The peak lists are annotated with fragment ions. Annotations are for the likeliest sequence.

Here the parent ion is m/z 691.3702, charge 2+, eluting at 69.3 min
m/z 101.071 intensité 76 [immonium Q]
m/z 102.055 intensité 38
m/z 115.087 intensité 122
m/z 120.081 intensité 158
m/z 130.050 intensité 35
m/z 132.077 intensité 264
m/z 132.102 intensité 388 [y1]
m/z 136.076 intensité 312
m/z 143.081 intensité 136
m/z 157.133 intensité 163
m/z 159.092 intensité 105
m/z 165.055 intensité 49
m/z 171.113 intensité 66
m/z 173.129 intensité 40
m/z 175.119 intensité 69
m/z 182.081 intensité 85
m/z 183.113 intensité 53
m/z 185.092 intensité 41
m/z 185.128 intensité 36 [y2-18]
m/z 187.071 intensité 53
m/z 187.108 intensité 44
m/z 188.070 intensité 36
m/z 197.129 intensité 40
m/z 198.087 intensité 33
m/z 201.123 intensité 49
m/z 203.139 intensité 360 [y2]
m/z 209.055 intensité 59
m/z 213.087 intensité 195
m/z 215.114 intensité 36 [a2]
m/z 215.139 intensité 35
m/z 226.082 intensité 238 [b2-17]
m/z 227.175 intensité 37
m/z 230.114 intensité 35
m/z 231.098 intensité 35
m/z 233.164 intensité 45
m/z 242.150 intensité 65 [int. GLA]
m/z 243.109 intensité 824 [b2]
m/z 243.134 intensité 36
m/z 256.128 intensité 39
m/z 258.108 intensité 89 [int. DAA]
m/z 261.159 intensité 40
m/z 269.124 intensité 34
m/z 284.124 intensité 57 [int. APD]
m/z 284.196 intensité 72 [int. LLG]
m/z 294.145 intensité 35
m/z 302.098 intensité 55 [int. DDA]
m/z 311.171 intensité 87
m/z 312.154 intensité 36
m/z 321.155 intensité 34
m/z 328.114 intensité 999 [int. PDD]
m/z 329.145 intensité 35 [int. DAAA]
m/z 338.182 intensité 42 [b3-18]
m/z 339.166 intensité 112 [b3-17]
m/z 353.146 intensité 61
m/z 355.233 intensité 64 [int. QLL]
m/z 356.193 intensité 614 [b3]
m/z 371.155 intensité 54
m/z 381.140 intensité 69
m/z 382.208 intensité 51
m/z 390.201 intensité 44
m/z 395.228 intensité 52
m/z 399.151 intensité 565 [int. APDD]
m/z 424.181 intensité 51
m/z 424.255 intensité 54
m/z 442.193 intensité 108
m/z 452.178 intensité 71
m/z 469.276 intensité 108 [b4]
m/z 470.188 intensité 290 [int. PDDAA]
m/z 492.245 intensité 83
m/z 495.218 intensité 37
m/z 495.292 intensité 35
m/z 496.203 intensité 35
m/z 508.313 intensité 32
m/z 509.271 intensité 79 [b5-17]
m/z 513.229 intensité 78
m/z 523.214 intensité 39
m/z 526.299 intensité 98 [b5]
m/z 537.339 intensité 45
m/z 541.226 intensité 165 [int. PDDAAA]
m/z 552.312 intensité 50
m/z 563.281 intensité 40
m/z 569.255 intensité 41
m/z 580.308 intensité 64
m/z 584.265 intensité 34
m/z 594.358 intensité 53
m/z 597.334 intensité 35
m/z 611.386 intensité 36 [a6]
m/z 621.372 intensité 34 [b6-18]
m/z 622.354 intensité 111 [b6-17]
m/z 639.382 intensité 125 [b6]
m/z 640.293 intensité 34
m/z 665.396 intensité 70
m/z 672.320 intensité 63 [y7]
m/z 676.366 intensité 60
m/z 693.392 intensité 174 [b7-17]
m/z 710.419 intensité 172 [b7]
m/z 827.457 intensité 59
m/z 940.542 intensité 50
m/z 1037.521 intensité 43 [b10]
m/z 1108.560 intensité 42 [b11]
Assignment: NQLLGLAPDDAAAL (firm)
Bonds covered: 10 of 13 | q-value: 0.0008 | Peptide ends: one end was not made by the enzyme | Order not fixed by the main ion series: N1-Q2, P8-D10

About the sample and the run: Sample organism: Synechococcus elongatus PCC 7942 = FACHB-805. Recorded for this sample: strain: PCC 7942; material: isolated thylakoid membranes; genotype: wild type; medium: BG11; treatment: growth light (40 µmol photons m-2 s-1); time: 14 days. Protease: trypsin. Instrument | Q Exactive.